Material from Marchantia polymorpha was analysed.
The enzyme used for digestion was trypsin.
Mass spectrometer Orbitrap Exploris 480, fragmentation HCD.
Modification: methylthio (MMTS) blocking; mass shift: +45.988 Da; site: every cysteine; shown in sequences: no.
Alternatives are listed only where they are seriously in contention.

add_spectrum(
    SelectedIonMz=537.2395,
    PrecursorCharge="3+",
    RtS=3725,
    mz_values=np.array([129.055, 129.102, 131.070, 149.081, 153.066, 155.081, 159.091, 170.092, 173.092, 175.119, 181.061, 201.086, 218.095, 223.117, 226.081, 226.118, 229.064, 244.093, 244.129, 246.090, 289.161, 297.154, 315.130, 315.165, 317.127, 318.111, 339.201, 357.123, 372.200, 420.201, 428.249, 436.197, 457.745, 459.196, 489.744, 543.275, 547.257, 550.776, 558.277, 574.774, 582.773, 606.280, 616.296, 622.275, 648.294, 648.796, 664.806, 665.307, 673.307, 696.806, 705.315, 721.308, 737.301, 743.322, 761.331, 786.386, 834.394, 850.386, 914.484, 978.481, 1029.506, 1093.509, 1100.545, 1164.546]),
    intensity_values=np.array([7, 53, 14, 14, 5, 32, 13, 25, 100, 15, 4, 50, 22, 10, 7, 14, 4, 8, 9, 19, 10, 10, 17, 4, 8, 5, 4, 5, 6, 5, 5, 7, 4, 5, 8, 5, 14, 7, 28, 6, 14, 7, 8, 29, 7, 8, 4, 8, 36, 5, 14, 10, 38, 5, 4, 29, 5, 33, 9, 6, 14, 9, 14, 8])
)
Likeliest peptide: AENMADKLDWM[Oxidation]NR
Estimated probability: 99%
Also possible: none close
Theoretical neutral mass: 1608.7025 Da | Precursor mass error: -3.6 ppm | Source protein: dynamin GTPase (AXG93_1838s1110, A0A176WGT2) | Stretches of unproven order: A1-E2
Explained peaks:
ion	m/z
y1 +R	175.119
y2 +N	289.161
y3 +M[Oxidation]	436.197
y4 +W	622.275
y5 +D	737.301
y6 +L	850.386
y7 +K	978.481
y7(2+)	489.744
y8 +D	1093.509
y8(2+)	547.257
y9 +A	1164.546
y9(2+)	582.773
y10(2+) +M	648.294
y11(2+) +N	705.315
b2 +AE	201.086
b3 +N	315.130
y3-64	372.200
y4-64	558.277
y5-64	673.307
y6-64	786.386
y7-64	914.484
y7-64(2+)	457.745
y8-64	1029.506
y9-64	1100.545
y9-64(2+)	550.776
y10-64(2+)	616.296
y11-17(2+)	696.806
y12-17(2+)	761.331
a2	173.092
NM-28 internal	218.095
EN-18 internal	226.081
EN internal	244.093
DK internal	244.129
NM internal	246.090
ADK internal	315.165
NMA internal	317.127
MAD internal	318.111
ADKL internal	428.249
W immonium	159.091
y10(2+) 13C	648.796